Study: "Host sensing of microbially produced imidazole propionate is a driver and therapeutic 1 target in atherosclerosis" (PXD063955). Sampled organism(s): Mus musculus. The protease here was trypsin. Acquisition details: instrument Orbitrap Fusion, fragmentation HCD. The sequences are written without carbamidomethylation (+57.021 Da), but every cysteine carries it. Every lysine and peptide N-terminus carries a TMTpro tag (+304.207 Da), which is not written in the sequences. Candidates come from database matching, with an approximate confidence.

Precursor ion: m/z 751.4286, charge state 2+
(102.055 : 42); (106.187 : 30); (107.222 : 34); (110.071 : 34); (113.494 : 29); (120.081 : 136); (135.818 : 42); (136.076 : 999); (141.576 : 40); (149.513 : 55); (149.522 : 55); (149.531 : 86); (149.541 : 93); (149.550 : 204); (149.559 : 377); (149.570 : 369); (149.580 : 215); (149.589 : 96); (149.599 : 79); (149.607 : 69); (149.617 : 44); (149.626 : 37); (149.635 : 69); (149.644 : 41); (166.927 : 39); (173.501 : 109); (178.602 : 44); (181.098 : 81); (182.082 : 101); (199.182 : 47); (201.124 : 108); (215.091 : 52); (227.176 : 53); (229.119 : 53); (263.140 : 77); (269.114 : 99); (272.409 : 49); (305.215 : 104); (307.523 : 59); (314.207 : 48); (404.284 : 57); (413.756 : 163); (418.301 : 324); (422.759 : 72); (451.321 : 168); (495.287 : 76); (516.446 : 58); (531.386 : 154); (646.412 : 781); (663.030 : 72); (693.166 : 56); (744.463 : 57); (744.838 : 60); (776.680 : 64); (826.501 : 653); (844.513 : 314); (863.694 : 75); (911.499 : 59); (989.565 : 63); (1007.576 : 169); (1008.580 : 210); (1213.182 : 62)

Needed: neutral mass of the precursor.
Evaluating 2 × (m/z − 1.00728) gives 1500.843 Da.

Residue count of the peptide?
The peptide has 10 residues.

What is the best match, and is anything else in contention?
ILDPTYILSY, 0.99

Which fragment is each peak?
182.082 is y1, 269.114 is y2, 495.287 is y4, 418.301 is b1, 531.386 is b2, 646.412 is b3, 844.513 is b5, 1007.576 is b6, 826.501 is b5-H2O, 989.565 is b6-H2O, 199.182 is int. IL-CO, 201.124 is int. LS, 227.176 is int. IL, 229.119 is int. LD, 314.207 is int. ILS, 136.076 is immonium Y, 305.215 is tag ion, 1008.580 is b6 isotope

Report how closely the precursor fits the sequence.
The calculated m/z comes out at 751.4273, for an error of +1.7 ppm.

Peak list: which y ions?
y1, y2 and y4.

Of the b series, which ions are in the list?
b1, b2, b3, b5 and b6.